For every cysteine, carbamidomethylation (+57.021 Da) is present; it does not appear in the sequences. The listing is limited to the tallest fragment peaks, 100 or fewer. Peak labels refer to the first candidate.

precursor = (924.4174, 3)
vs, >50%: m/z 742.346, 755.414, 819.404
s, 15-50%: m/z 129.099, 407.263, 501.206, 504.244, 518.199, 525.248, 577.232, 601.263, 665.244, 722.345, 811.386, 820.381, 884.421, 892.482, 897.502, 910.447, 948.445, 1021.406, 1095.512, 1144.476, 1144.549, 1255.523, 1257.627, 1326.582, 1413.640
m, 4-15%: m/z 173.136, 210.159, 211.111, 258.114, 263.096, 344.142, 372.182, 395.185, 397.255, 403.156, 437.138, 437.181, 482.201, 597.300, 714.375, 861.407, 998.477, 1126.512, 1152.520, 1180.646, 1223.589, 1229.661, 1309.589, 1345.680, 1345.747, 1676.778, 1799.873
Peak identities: 501.206 -> b4, 504.244 -> y4-NH3, 722.345 -> y6, 742.346 -> b6, 811.386 -> b7-H2O, 819.404 -> y7, 910.447 -> b8-H2O, 948.445 -> y8, 998.477 -> b9-NH3, 1095.512 -> y9, 1126.512 -> b10-H2O, 1144.549 -> b10, 1255.523 -> y10, 1257.627 -> b11, 1326.582 -> y11, 1413.640 -> y12, 1676.778 -> b15
Assignment: AYHEQLSVSEITSACFEPSNQM[+15.9949]VK
Certainty: 0.90
Runners-up: none close
PTMs: oxidation on M22
Elemental formula: C118H183N31O42S2
Calculated mass: 2770.2578 Da
Matched intensity: 47%
Neutral mass: 2770.230 Da
Order not shown by the fragments: A1-E4, Q5-L6, S7-E10, S19-K24

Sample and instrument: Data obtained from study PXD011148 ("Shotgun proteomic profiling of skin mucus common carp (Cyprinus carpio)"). The sample under study is from Cyprinus carpio. Experimental condition: material: skin mucus; treatment: Ichthyophthirius multifiliis exposure by cohabitation; time: 1 day post-exposure; group: exposed 1 day. Proteins were digested with trypsin. Acquired on TripleTOF 5600.